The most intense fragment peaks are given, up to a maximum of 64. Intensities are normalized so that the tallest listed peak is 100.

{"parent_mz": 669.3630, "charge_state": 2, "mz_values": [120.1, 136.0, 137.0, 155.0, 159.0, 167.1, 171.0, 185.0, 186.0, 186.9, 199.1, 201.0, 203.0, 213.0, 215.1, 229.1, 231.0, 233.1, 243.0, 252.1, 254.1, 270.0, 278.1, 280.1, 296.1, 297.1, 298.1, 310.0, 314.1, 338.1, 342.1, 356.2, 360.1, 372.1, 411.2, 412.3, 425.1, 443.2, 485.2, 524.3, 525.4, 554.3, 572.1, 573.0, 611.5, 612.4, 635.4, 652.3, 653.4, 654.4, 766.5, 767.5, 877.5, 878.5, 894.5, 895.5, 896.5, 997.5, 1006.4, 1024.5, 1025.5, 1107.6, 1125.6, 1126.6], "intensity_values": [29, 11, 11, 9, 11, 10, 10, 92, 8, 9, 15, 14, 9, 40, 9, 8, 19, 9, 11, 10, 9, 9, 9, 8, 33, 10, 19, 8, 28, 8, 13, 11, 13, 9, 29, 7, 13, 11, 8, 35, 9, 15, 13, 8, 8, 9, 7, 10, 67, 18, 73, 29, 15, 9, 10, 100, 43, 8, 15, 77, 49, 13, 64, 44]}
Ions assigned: 298.1 y2, 411.2 y3, 524.3 y4, 653.4 y5, 766.5 y6, 895.5 y7, 1024.5 y8, 1125.6 y9, 213.0 b2, 314.1 b3, 443.2 b4, 572.1 b5, 167.1 y1-H2O, 280.1 y2-H2O, 635.4 y5-H2O, 877.5 y7-H2O, 1107.6 y9-H2O, 296.1 b3-H2O, 425.1 b4-H2O, 185.0 a2 or y1, 412.3 y3 isotope, 525.4 y4 isotope, 654.4 y5 isotope, 767.5 y6 isotope, 878.5 y7-H2O isotope, 896.5 y7 isotope, 1025.5 y8 isotope, 1126.6 y9 isotope
Top hit: DPTEEIEILLR[+10.0083]
Chance of being right: 99%
Chemical formula: C52[13C]6H98N10[15N]4O21
Precursor error: +0.1 ppm
Share of listed intensity explained: 71%
Source protein: Ribosomal protein S6 kinase alpha-3 (RPS6KA3, P51812)
Position in protein: 459-469
Protein's organism: Homo sapiens
Neutral mass: 1336.711 Da

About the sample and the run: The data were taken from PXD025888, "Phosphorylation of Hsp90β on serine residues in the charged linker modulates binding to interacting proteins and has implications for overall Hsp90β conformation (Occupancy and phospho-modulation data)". Sample: Homo sapiens. Source instrument: Orbitrap Fusion. Expect fragment mass errors of up to 0.5 m/z.